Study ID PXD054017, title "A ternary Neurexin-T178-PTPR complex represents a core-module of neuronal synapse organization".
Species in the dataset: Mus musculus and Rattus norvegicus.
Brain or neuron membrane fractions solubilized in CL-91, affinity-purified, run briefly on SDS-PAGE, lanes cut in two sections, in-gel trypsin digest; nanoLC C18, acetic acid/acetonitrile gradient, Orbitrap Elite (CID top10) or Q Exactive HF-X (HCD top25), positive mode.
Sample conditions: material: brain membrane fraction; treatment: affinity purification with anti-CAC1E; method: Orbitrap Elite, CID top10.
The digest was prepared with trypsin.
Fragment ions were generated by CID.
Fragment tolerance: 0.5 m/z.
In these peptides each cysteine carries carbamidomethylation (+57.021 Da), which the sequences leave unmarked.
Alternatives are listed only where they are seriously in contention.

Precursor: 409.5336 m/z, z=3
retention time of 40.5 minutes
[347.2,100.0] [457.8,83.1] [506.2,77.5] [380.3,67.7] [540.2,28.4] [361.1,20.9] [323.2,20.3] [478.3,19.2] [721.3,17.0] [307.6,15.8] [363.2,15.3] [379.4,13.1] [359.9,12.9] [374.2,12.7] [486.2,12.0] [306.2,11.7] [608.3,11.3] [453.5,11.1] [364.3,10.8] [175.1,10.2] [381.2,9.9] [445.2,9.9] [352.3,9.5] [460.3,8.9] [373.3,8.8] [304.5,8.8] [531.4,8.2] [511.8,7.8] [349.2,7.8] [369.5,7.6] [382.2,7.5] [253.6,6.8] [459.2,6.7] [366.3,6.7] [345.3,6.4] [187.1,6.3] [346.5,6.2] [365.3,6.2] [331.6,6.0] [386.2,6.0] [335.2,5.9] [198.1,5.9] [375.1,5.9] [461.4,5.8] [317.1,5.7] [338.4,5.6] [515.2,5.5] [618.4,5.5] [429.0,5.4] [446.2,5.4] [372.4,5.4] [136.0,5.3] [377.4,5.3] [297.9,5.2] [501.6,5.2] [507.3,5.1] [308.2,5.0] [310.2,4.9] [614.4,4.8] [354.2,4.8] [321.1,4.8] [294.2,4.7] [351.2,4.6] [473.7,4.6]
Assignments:
mz,ion
175.1,y1 +R
306.2,y2 +M
506.2,y4 +VT
253.6,y4^2+
310.2,y5^2+ +I
460.3,y7^2+ +HY
540.2,y8^2+ +C
308.2,b2 +FC
445.2,b3 +H
608.3,b4 +Y
304.5,b4^2+
721.3,b5 +I
361.1,b5^2+
531.4,y8-18^2+
352.3,b5-18^2+
136.0,Y immonium
507.3,y4 isotope
Possible peptides:
#1 FCHYIVTMR [0.99]
Mods: only the fixed ones; Elemental formula: C55H83N15O13S2; Error: +4.4 ppm; Bond coverage: 7 of 8; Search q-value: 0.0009; Neutral mass: 1225.579 Da; Order taken from the database: V6-T7